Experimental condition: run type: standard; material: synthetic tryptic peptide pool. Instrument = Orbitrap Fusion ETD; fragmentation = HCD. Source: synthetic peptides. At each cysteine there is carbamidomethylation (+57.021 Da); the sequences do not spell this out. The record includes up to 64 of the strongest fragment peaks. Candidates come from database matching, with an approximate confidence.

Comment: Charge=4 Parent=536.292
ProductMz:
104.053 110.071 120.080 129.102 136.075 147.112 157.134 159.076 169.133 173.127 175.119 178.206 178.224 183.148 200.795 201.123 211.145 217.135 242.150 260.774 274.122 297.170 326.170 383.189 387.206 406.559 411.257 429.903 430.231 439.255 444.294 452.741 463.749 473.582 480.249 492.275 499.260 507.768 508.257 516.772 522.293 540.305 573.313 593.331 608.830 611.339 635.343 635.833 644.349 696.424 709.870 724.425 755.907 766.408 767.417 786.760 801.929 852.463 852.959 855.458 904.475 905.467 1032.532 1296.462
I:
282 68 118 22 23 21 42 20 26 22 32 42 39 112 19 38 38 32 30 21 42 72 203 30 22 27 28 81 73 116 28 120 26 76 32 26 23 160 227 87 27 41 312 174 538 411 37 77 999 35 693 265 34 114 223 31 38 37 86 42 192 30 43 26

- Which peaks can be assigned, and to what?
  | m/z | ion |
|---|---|
| 175.119 | y1 +R |
| 444.294 | y4 +AVV |
| 767.417 | y7 +GHE |
| 904.475 | y8 +H |
| 452.741 | y8(2+) |
| 1032.532 | y9 +Q |
| 516.772 | y9(2+) |
| 608.830 | y11(2+) +AI |
| 644.349 | y12(2+) +A |
| 429.903 | y12(3+) |
| 709.870 | y13(2+) +M |
| 473.582 | y13(3+) |
| 766.408 | y14(2+) +L |
| 801.929 | y15(2+) +A |
| 852.463 | y16(2+) +T |
| 211.145 | b2 +PL |
| 326.170 | b3 +D |
| 439.255 | b4 +I |
| 540.305 | b5 +T |
| 611.339 | b6 +A |
| 724.425 | b7 +L |
| 855.458 | b8 +M |
| 507.768 | y9-H2O(2+) |
| 508.257 | y9-NH3(2+) |
| 635.343 | y12-H2O(2+) |
| 635.833 | y12-NH3(2+) |
| 522.293 | b5-H2O |
| 593.331 | b6-H2O |
| 183.148 | a2 |
| 411.257 | a4 |
| 696.424 | a7 |
| 242.150 | int. IQ |
| 274.122 | int. MAA |
| 387.206 | int. ALMA |
| 104.053 | imm. M |
| 110.071 | imm. H |
| 430.231 | y12(3+) isotope |
| 905.467 | y8 isotope |

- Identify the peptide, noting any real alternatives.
  PLDITALMAAIQHGHEAVVR
Estimated confidence: very high, 99%
Close rivals: -